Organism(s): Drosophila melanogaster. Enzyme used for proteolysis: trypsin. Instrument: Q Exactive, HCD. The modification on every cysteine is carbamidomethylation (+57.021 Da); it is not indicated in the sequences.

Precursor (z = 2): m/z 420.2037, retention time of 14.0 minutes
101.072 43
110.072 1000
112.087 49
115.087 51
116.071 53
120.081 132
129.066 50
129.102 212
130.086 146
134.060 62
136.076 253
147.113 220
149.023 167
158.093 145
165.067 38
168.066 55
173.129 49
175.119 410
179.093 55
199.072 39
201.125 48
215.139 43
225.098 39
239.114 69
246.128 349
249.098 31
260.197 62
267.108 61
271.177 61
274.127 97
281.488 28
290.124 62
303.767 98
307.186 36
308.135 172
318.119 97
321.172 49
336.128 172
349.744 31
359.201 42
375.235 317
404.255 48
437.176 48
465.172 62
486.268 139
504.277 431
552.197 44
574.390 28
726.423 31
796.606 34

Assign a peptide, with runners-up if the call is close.
[-17.0265]-QSHESLR, almost certain

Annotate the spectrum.
| m/z | ion |
|---|---|
| 101.072 | imm(Q) |
| 110.072 | imm(H) |
| 112.087 | imm(R-NH3) |
| 158.093 | y1-NH3 |
| 173.129 | SL-CO internal |
| 175.119 | y1 |
| 199.072 | b2 |
| 201.125 | SL internal |
| 225.098 | SH internal |
| 239.114 | HE-CO internal |
| 249.098 | HE-H2O internal |
| 267.108 | HE internal |
| 271.177 | y2-NH3 |
| 308.135 | a3 |
| 318.119 | b3-H2O |
| 321.172 | y5++ |
| 336.128 | b3 |
| 375.235 | y3 |
| 437.176 | a4 |
| 465.172 | b4 |
| 486.268 | y4-H2O |
| 504.277 | y4 |
| 552.197 | b5 |